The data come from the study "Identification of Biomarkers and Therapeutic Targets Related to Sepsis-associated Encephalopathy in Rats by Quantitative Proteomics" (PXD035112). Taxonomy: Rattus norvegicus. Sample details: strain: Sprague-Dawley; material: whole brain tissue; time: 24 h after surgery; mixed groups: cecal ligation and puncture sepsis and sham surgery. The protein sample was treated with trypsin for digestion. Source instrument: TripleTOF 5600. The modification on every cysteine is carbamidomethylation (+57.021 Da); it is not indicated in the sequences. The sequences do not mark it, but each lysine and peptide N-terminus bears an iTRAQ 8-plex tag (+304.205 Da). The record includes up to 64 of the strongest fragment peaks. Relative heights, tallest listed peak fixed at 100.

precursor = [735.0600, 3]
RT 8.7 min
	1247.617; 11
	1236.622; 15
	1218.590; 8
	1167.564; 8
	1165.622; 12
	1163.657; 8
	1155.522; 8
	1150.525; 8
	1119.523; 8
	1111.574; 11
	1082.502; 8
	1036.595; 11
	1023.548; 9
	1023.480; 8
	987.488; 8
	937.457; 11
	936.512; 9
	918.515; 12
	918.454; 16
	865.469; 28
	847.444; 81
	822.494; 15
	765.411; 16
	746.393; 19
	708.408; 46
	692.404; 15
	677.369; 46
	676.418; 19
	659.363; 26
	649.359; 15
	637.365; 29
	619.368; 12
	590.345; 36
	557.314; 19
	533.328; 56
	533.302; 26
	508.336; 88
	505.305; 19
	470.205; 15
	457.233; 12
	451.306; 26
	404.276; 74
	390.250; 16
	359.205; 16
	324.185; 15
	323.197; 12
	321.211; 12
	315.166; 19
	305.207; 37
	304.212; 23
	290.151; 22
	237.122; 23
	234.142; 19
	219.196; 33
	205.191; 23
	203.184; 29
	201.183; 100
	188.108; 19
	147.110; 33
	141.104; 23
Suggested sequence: VEGSSTASSGSQLAEGK
Probability correct: 0.99
PTMs: only the fixed ones | Monoisotopic mass: 2202.1589 Da | Share of listed intensity explained: 40% | Cleavages seen: 9 of 16
Assigned peaks: b1 (404.276); y2 (508.336); b2 (533.328); b3 (590.345); y3-18 (619.368); b4-18 (659.363); b4 (677.369); y4 (708.408); b5-18 (746.393); b6-18 (847.444); b6 (865.469); b7 (936.512); y7 (1036.595); b10 (1167.564); b11-18 (1236.622)